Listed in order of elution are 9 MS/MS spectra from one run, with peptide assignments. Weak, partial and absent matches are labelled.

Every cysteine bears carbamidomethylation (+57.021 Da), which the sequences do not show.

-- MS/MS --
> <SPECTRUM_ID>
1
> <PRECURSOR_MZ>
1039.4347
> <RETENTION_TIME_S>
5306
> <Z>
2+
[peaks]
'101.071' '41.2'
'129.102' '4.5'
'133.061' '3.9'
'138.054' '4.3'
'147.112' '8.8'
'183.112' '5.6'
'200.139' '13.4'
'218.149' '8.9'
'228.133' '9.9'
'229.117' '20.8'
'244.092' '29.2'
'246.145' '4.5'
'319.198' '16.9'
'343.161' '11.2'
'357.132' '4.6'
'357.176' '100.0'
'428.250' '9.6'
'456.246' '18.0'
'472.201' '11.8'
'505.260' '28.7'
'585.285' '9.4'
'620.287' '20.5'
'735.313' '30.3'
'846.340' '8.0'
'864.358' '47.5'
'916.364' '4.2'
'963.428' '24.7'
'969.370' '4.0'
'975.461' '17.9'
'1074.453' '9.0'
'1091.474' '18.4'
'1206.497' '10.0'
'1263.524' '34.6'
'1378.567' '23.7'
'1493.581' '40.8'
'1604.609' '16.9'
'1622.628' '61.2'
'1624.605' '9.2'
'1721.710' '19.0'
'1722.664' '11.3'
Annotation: 147.112 = y1+; 218.149 = y2+; 319.198 = y3+; 505.260 = y5+; 620.287 = y6+; 735.313 = y7+; 864.358 = y8+; 963.428 = y9+; 1091.474 = y10+; 1206.497 = y11+; 1263.524 = y12+; 1378.567 = y13+; 1493.581 = y14+; 1622.628 = y15+; 1721.710 = y16+; 229.117 = b2+; 357.176 = b3+; 456.246 = b4+; 585.285 = b5+; 129.102 = y1-H2O+; 200.139 = y2-H2O+; 846.340 = y8-H2O+; 1074.453 = y10-NH3+; 1604.609 = y15-H2O+; 969.370 = b9-H2O+; 428.250 = a4+; 228.133 = int QV; 244.092 = int DQ; 343.161 = int DQV; 472.201 = int DQVE; 101.071 = imm. Q
Best candidate: IDQVEDDGDQVEDDGETAK 99%
Mods: none; Molecular formula: C82H128N22O41; Share of listed intensity explained: 92%; Cleavages seen: 16 of 18; From protein: Rab11 family-interacting protein 1 (RAB11FIP1, Q6WKZ4); Precursor neutral mass: 2076.855 Da

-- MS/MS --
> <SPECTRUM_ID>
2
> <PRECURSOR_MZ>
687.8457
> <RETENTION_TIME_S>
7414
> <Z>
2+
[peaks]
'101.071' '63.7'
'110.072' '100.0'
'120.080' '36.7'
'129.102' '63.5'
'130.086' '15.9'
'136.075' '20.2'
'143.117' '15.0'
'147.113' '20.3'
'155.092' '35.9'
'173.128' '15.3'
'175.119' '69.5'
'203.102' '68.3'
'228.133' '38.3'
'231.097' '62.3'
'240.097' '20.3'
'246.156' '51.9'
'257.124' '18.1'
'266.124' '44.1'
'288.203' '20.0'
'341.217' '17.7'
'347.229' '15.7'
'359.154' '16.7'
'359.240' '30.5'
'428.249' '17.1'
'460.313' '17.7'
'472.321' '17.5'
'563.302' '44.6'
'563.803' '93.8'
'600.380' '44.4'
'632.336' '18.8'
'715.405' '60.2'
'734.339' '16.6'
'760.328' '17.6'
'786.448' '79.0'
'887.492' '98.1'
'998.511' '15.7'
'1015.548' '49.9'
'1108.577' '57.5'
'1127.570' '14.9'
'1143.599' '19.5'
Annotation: 175.119 = y1+; 246.156 = y2+; 359.240 = y3+; 472.321 = y4+; 600.380 = y5+; 715.405 = y6+; 786.448 = y7+; 887.492 = y8+; 1015.548 = y9+; 1143.599 = y10+; 231.097 = b2+; 359.154 = b3+; 998.511 = y9-NH3+; 563.302 = y10-H2O++; 563.803 = y10-NH3++; 203.102 = a2+; 257.124 = int QQ; 101.071 = imm. Q
Best candidate: TEQQTADQLLAR with an M+1 precursor 35% / TEQ(deam)QTADQLLAR 30% / TEQQ(deam)TADQLLAR 20%
From protein: Laminin subunit gamma-1 (LAMC1, P11047); Precursor neutral mass: 1373.677 Da (M+1 peak)

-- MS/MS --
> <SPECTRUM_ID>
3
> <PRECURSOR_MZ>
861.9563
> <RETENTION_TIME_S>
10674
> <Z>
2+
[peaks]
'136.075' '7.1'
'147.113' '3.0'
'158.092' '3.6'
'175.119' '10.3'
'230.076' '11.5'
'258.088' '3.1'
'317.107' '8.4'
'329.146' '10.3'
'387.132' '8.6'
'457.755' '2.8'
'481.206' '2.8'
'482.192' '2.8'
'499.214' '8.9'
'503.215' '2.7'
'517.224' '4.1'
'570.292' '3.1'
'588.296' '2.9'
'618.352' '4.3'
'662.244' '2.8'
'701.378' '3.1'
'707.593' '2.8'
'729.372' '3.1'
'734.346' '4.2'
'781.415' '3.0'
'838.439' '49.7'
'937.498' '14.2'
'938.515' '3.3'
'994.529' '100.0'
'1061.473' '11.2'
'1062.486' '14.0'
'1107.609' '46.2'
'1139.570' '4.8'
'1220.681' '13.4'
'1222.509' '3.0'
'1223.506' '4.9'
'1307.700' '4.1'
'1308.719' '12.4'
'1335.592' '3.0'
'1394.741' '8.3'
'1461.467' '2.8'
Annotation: 175.119 = y1+; 618.352 = y5+; 781.415 = y6+; 838.439 = y7+; 937.498 = y8+; 994.529 = y9+; 1107.609 = y10+; 1220.681 = y11+; 1307.700 = y12+; 1394.741 = y13+; 329.146 = b3+; 503.215 = b5+; 729.372 = b7+; 158.092 = y1-NH3+; 701.378 = a7+; 230.076 = int N(deam)N; 317.107 = int N(deam)NS; 136.075 = imm. Y
Best candidate: VN(deam)NSSLIGVGYTQTLR 55% / VNN(deam)SSLIGVGYTQTLR 45%
Same sequence; the site is what is uncertain.
From protein: Non-selective voltage-gated ion channel VDAC2 (VDAC2, P45880); Precursor neutral mass: 1721.898 Da

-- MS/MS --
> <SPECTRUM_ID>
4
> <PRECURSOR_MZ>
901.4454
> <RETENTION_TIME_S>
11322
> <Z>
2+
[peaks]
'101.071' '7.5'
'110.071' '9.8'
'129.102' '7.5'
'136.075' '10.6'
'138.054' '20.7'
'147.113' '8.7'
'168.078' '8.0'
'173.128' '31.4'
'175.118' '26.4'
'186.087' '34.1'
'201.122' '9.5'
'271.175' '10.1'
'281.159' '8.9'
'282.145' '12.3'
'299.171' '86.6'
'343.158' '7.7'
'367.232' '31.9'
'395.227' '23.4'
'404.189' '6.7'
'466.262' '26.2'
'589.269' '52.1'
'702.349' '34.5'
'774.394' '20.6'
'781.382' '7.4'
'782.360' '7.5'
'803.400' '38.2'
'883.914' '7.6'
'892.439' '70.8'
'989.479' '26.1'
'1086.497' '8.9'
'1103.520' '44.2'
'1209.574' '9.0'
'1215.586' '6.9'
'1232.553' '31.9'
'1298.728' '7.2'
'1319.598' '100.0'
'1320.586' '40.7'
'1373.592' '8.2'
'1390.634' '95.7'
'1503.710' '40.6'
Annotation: 175.118 = y1+; 404.189 = y3+; 589.269 = y5+; 702.349 = y6+; 803.400 = y7+; 989.479 = y8+; 1103.520 = y9+; 1232.553 = y10+; 1319.598 = y11+; 1390.634 = y12+; 1503.710 = y13+; 186.087 = b2+; 299.171 = b3+; 1086.497 = y9-NH3+; 1373.592 = y12-NH3+; 168.078 = b2-H2O+; 281.159 = b3-H2O+; 282.145 = b3-NH3+; 395.227 = b4-NH3+; 466.262 = b5-NH3+; 101.071 = a1+; 271.175 = a3+; 892.439 = prec-H2O++
Best candidate: QGLLASENWTLGQNDR 99%
Mods: none; Molecular formula: C76H120N24O27; Share of listed intensity explained: 77%; Cleavages seen: 12 of 15; From protein: Unconventional myosin-VIIb (MYO7B, Q6PIF6); Precursor neutral mass: 1800.876 Da

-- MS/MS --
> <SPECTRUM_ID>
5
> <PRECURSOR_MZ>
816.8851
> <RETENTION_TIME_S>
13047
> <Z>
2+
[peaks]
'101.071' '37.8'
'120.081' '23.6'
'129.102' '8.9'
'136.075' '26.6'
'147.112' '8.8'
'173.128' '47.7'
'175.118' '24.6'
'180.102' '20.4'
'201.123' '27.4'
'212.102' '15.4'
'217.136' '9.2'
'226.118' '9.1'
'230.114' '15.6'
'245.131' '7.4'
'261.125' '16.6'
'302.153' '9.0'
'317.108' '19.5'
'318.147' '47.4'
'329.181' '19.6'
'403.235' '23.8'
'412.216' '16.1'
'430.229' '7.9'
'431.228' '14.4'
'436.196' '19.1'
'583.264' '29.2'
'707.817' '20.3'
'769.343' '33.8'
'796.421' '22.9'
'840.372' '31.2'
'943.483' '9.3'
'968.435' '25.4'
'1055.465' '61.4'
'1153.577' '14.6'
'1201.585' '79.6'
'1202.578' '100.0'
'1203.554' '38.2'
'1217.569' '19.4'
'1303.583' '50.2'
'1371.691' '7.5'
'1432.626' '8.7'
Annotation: 175.118 = y1+; 436.196 = y3+; 583.264 = y4+; 769.343 = y5+; 840.372 = y6+; 968.435 = y7+; 1055.465 = y8+; 1303.583 = y10+; 201.123 = b2+; 329.181 = b3+; 430.229 = b4+; 707.817 = y11-NH3++; 412.216 = b4-H2O+; 173.128 = a2+; 212.102 = int QT-H2O; 230.114 = int QT; 101.071 = imm. Q; 120.081 = imm. F
Best candidate: SLQTFSQAWFTCR with an M+1 precursor 90%
Mods: only the fixed ones; Molecular formula: C73H106N20O21S; Share of listed intensity explained: 49%; Cleavages seen: 10 of 12; From protein: Bone marrow proteoglycan (PRG2, P13727); Precursor neutral mass: 1631.756 Da (M+1 peak)

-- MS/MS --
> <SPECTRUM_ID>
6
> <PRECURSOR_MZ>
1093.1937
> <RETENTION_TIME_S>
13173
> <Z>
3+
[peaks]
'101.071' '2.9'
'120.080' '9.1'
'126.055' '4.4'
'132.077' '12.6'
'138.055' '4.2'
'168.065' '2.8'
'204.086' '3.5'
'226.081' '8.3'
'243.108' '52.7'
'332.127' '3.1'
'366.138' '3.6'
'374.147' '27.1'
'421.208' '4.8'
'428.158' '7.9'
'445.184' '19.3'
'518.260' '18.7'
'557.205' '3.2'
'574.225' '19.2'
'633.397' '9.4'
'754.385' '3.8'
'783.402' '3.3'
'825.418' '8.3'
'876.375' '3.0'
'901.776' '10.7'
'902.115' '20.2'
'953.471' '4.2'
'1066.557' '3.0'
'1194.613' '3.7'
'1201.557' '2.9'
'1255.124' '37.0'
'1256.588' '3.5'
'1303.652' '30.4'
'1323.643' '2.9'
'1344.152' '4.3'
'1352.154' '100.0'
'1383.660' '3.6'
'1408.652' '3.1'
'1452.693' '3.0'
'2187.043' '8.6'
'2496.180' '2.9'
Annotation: 754.385 = y6+; 825.418 = y7+; 953.471 = y8+; 1066.557 = y9+; 1194.613 = y10+; 1255.124 = y23++; 1303.652 = y24++; 1352.154 = y25++; 243.108 = b2+; 374.147 = b3+; 445.184 = b4+; 574.225 = b5+; 226.081 = b2-NH3+; 428.158 = b4-NH3+; 557.205 = b5-NH3+; 332.127 = int MAE; 421.208 = int EPPP; 518.260 = int PPPPE; 101.071 = imm. Q
Best candidate: NQMAEPPPPEPPAGPSEVEQQLQAEAEHLR with an M+1 precursor 90%
Mods: none; Molecular formula: C140H218N40O49S; Share of listed intensity explained: 75%; Cleavages seen: 11 of 29; From protein: Golgin subfamily A member 2 (GOLGA2, Q08379); Precursor neutral mass: 3276.559 Da (M+1 peak)

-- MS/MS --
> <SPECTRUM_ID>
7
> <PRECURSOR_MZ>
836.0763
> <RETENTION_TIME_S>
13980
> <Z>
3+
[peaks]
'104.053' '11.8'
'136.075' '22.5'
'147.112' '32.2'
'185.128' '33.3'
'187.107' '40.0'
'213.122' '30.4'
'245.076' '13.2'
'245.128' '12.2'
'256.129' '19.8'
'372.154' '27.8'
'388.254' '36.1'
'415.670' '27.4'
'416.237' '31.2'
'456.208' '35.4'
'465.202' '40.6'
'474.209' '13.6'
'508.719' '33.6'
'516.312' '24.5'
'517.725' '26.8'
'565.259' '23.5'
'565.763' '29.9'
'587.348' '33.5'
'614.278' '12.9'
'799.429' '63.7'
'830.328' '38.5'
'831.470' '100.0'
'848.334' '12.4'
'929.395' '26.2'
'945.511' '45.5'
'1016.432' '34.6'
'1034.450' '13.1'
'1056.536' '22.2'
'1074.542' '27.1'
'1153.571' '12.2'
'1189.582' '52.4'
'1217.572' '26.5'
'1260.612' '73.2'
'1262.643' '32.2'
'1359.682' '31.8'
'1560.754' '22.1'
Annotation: 147.112 = y1+; 388.254 = y4+; 516.312 = y5+; 587.348 = y6+; 831.470 = y8+; 416.237 = y8++; 945.511 = y9+; 1074.542 = y10+; 1189.582 = y11+; 1260.612 = y12+; 1359.682 = y13+; 1034.450 = b11+; 1056.536 = y10-H2O+; 1016.432 = b11-H2O+; 185.128 = int AL; 187.107 = int SV; 245.076 = int DE; 245.128 = int PF; 104.053 = imm. M
Best candidate: (carb)-VSNGAGTMSVSLVADENPFAQGALK 90%
Mods: carbamylation on the N-terminus; Molecular formula: C106H172N30O38S; Share of listed intensity explained: 54%; Cleavages seen: 11 of 24; From protein: Gelsolin (GSN, P06396); Precursor neutral mass: 2505.207 Da

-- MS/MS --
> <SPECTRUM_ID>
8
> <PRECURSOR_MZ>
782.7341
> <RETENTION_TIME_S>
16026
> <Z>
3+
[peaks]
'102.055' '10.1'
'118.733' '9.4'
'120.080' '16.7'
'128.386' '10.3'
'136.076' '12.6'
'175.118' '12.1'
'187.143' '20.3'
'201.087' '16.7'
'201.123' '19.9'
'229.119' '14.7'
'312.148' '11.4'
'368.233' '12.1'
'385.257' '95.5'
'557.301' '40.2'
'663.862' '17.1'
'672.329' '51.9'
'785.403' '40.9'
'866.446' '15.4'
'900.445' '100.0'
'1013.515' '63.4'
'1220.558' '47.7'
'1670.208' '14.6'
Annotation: 175.118 = y1+; 385.257 = y3+; 557.301 = y5+; 672.329 = y6+; 785.403 = y7+; 900.445 = y8+; 1013.515 = y9+; 1220.558 = b12+; 368.233 = y3-NH3+; 187.143 = a2+; 201.123 = int SL; 229.119 = int DL; 102.055 = imm. E; 136.076 = imm. Y
Best candidate: TLGLGSLYGENDLLDLDGDPLR 90%
Mods: none; Molecular formula: C102H164N26O37; Share of listed intensity explained: 83%; Cleavages seen: 8 of 21; From protein: Rho guanine nucleotide exchange factor 11 (ARHGEF11, O15085); Precursor neutral mass: 2345.180 Da

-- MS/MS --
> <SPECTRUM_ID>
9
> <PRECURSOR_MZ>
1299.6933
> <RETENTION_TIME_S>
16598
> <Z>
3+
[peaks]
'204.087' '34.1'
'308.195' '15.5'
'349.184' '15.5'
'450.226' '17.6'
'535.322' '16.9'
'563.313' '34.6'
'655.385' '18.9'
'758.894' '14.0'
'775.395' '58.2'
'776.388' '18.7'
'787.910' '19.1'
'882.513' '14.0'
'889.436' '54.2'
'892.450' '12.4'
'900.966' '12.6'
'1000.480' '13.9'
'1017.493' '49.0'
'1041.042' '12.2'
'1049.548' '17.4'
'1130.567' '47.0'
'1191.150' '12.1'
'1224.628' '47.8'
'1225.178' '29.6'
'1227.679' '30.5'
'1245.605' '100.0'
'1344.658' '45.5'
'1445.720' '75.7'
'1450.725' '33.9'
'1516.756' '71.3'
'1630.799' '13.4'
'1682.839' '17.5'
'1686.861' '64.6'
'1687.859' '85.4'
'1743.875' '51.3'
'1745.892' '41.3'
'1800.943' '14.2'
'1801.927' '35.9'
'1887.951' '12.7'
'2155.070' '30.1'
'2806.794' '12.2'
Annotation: 349.184 = y3+; 450.226 = y4+; 563.313 = y5+; 775.395 = y7+; 889.436 = y8+; 1017.493 = y9+; 1130.567 = y10+; 1245.605 = y11+; 1344.658 = y12+; 1445.720 = y13+; 1516.756 = y14+; 758.894 = y14++; 1686.861 = y16+; 535.322 = b6+; 882.513 = b9+; 1450.725 = b16+; 1800.943 = b20+; 900.966 = b20++; 1049.548 = b23++; 1191.150 = b26++; 1000.480 = y9-NH3+; 892.450 = b20-NH3++; 1041.042 = b23-NH3++; 308.195 = int LPP; 1687.859 = y16+ iso1
Best candidate: GGLPPLPLHPGGDQGGPPVGPLSLGLATVDIQNPDITSSR 90%
Mods: none; Molecular formula: C172H278N48O55; Share of listed intensity explained: 69%; Cleavages seen: 17 of 39; From protein: Actin nucleation-promoting factor WAS (WAS, P42768); Precursor neutral mass: 3896.058 Da

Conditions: The material is from Homo sapiens. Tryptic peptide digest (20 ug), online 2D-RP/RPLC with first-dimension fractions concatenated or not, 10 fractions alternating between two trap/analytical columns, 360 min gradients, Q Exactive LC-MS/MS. The peptides result from digestion with trypsin. The spectra were recorded with HCD fragmentation.